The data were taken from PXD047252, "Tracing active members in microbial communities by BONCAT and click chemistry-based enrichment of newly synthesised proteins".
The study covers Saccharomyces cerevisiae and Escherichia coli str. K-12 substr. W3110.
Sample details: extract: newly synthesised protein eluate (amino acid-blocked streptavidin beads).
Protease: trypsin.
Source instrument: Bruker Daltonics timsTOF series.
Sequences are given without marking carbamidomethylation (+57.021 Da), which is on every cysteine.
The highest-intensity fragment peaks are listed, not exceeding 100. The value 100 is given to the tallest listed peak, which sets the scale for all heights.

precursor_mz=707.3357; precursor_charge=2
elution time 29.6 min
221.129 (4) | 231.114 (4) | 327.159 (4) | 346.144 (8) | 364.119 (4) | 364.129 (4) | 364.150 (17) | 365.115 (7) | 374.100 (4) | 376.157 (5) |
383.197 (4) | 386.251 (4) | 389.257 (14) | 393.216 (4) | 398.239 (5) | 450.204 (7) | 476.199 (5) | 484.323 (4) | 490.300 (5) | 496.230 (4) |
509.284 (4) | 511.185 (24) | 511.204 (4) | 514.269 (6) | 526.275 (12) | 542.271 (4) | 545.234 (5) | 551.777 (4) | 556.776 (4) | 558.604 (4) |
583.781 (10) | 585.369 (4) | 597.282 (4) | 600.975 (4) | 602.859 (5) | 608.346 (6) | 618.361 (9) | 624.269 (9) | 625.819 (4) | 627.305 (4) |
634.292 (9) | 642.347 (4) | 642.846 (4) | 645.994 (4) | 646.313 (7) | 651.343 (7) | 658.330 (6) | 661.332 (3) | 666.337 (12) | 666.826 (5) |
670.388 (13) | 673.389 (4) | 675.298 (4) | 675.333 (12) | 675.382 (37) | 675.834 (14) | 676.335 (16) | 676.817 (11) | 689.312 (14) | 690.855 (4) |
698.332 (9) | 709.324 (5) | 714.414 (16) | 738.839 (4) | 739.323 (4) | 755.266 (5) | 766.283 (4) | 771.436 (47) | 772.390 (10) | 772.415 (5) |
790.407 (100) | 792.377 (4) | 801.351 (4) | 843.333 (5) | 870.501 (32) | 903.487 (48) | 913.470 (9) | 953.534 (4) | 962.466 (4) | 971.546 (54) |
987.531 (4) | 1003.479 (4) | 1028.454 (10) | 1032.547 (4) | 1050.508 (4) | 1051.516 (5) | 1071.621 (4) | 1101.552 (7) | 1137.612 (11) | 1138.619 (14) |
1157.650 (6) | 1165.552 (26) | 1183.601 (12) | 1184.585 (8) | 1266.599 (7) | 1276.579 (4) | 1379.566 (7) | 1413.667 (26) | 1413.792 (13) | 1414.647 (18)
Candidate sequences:
1. FTDM(ox)IDGQTITR: 99%
Modifications: oxidation on M4
Intensity explained: 38%
Bond coverage: 9 of 11
Observed mass: 1412.657 Da
Residues the ladder does not order: I10-R12
Peak labels:
221.13  a2
231.11  b2-H2O
346.14  b3-H2O
364.12  int. TDM(ox)
364.15  b3
389.26  y3
490.30  y4
511.19  b4
618.36  y5
624.27  b5
675.30  b6-CH4SO
675.38  y6
698.33  p-H2O++
772.39  y7-H2O
790.41  y7
903.49  y8
1050.51  y9
1051.52  y9 isotope
1101.55  y10-CH4SO
1165.55  y10
1266.60  y11
1413.67  p
Another precursor seems to contribute: LSGSVTVGETPVIR, 2+, precursor 707.90. Ions: y4 484.32, y5 585.37, y6 714.41, y7 771.44, y8 870.50, y9 971.55, y11 1157.65